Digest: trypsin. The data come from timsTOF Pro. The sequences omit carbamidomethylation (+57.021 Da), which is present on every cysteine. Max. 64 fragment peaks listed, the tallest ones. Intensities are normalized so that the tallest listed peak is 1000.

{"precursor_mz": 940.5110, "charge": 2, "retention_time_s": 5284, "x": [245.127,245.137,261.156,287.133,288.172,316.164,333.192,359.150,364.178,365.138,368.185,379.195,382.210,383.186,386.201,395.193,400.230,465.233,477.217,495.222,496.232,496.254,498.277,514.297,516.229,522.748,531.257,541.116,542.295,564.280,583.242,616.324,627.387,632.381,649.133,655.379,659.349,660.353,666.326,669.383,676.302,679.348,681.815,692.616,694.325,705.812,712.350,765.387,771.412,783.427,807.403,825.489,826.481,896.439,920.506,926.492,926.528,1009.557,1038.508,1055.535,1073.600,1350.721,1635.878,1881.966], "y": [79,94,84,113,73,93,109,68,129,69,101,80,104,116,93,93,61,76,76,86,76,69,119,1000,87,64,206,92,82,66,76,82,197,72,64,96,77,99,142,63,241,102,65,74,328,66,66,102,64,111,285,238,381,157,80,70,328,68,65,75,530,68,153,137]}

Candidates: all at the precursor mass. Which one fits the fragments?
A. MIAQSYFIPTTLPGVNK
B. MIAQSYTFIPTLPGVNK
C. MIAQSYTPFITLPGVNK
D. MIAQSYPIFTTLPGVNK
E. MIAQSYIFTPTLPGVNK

Selected: E, MIAQSYIFTPTLPGVNK.

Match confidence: very strong, 99%
Explained peaks:
245.13: b2
261.16: y2
287.13: AQS internal
288.17: a3
316.16: b3
514.30: y5
531.26: b5
627.39: y6
666.33: a6
676.30: b6-H2O
694.33: b6
807.40: b7
825.49: y8
926.53: y9
1038.51: b9-NH3
1055.54: b9
1073.60: y10
1635.88: y15